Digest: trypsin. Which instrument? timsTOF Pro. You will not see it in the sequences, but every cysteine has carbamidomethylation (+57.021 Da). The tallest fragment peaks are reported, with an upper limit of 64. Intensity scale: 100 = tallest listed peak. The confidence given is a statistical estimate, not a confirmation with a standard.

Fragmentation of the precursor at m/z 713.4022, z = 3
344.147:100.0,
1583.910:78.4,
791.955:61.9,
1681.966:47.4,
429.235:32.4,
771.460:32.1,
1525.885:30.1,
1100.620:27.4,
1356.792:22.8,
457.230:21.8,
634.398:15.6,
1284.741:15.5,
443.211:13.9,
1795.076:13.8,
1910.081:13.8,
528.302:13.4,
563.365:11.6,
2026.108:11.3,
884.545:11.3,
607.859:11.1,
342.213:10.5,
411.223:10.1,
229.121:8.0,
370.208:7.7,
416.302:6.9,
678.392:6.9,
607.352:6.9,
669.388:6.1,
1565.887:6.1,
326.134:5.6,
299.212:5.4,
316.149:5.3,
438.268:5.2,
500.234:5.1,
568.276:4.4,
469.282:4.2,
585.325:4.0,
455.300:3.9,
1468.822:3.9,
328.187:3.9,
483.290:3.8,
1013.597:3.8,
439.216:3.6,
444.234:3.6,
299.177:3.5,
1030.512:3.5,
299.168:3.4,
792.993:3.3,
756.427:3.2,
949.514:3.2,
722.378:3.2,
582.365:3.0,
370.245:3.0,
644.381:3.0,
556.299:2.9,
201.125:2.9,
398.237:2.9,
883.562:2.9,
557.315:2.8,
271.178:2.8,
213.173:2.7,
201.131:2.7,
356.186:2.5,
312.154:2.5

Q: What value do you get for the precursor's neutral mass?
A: 2137.185 Da, from (m/z − 1.00728) × 3.

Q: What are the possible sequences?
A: IDDLVGGLAALSELHAFKLR, probability 99%

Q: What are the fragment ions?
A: 201.125 = a2, 229.121 = b2, 271.178 = y2-NH3, 316.149 = a3, 326.134 = b3-H2O, 328.187 = int DLV, 344.147 = b3, 416.302 = y3, 429.235 = a4, 439.216 = b4-H2O, 443.211 = int DDLV, 457.230 = b4, 528.302 = a5, 556.299 = b5, 563.365 = y4, 607.352 = y10(2+), 634.398 = y5, 669.388 = y12-H2O(2+), 678.392 = y12(2+), 771.460 = y6, 791.955 = y15(2+), 884.545 = y7, 1013.597 = y8, 1100.620 = y9, 1284.741 = y11, 1525.885 = y14, 1565.887 = y15-NH3, 1681.966 = y16, 1795.076 = y17, 1910.081 = y18

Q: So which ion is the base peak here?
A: What appears at m/z 344.147 is b3, namely the first 3 residues (IDD), charge 1+.